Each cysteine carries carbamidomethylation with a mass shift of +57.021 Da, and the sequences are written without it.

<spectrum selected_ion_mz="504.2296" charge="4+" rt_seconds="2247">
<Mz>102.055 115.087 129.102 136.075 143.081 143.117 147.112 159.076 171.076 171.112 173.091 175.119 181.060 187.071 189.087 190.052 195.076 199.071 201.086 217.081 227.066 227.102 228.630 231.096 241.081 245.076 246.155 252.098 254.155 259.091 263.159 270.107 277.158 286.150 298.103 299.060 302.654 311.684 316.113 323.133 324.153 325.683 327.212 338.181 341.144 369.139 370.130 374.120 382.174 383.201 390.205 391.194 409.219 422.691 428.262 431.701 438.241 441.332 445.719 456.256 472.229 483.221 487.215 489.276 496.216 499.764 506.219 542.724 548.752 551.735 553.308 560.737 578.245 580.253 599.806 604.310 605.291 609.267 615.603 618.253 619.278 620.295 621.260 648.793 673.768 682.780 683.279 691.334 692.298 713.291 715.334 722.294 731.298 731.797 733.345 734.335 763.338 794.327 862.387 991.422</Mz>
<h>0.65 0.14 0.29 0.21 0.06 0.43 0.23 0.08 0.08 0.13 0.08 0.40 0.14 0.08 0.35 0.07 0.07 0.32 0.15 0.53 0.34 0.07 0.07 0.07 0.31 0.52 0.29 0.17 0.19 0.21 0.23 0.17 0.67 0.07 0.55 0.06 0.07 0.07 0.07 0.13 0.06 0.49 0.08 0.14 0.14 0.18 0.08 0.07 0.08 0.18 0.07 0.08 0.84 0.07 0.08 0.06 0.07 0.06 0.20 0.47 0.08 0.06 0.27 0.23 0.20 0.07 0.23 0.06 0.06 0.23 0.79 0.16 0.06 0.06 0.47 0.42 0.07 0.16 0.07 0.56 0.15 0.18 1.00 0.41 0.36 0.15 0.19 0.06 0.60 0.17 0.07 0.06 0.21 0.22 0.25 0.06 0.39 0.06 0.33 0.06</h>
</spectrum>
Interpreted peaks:
553.308	b5
277.158	b5²⁺
102.055	imm E
618.253	y10²⁺
325.683	b6²⁺
456.256	b4
143.117	a2
604.310	y5
673.768	y11-H2O²⁺
862.387	y7
129.102	y1-H2O
487.215	y8-H2O²⁺
733.345	y6
147.112	y1
551.735	y9-H2O²⁺
489.276	y4
731.797	y12²⁺ 13C
731.298	y12²⁺
496.216	y8²⁺
683.279	y11²⁺ 13C
383.201	internal REP
560.737	y9²⁺
682.780	y11²⁺
171.112	b2
428.262	a4
327.212	b3
422.691	y7-H2O²⁺
715.334	y6-H2O
374.120	internal EDE
438.241	b4-H2O
228.630	b4²⁺
302.654	y5²⁺
390.205	b7²⁺
722.294	y12-H2O²⁺
991.422	y8
431.701	y7²⁺
580.253	b15³⁺
324.153	internal EPP
Likeliest peptide: AVREPPEDEEEEDGREK
Assignment confidence: very strong
Calculated monoisotopic mass: 2012.8923 Da
Explained intensity: 42%
Bonds covered: 14 of 16
Protein's organism: Homo sapiens
Measured neutral mass: 2012.889 Da

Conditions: The biological material was derived from Homo sapiens. Sample details: material: colorectal tissue, microdissected cells (FFPE); clinical group: adenoma. Digestion enzyme: trypsin. Fragmentation technique: HCD.